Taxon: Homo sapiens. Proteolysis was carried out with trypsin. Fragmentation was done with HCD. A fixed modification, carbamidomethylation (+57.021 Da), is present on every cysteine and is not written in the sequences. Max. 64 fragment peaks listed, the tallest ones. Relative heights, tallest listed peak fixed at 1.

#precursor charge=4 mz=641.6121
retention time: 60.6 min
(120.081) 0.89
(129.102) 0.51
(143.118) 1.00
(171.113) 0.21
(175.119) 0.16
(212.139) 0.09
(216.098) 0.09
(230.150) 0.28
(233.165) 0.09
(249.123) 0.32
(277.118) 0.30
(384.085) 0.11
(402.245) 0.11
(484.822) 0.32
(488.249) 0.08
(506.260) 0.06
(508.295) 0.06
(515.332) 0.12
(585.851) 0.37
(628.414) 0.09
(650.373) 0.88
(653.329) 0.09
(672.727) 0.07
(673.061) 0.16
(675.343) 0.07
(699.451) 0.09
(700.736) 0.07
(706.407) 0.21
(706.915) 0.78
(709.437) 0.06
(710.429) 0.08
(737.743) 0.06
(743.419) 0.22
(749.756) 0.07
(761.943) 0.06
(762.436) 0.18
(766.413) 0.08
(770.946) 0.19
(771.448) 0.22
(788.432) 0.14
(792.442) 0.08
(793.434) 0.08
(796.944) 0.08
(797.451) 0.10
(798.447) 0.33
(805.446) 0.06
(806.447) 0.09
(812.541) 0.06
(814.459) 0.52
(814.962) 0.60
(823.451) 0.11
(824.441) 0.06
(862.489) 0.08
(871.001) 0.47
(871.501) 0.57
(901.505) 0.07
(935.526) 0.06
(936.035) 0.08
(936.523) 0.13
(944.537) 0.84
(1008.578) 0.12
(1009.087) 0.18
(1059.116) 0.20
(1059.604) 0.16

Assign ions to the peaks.
120.08 -> Imm-F; 143.12 -> a2; 171.11 -> b2; 175.12 -> y1; 212.14 -> int. TK-H2O; 216.10 -> int. SQ; 230.15 -> int. TK; 249.12 -> int. FE-CO; 277.12 -> int. FE; 402.25 -> y3; 484.82 -> y8^2; 506.26 -> int. FETK; 515.33 -> y4; 585.85 -> y10^2; 628.41 -> y5; 650.37 -> y11^2; 672.73 -> y17^3; 699.45 -> y6; 706.41 -> y18^3; 706.92 -> y12^2; 761.94 -> y13-H2O^2; 762.44 -> y13-NH3^2; 770.95 -> y13^2; 771.45 -> y13^2+i; 798.45 -> y20^3; 805.45 -> y14-H2O^2; 812.54 -> y7; 814.46 -> y14^2; 814.96 -> y14^2+i; 862.49 -> y15-NH3^2; 871.00 -> y15^2; 871.50 -> y15^2+i; 935.53 -> y16-H2O^2; 936.04 -> y16-NH3^2; 936.52 -> b8; 944.54 -> y16^2; 1008.58 -> y17^2; 1009.09 -> y17^2+i; 1059.12 -> y18^2

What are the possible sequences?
{"GIFETKFLSQIESDRLALLQVR": "99%"}

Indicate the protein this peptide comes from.
Hexokinase HKDC1 (HKDC1, Q2TB90), residues 779 to 800 (not unique: other genes encoding it, 1).

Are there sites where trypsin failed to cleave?
2 missed, following K6 and R15.

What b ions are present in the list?
b2 and b8.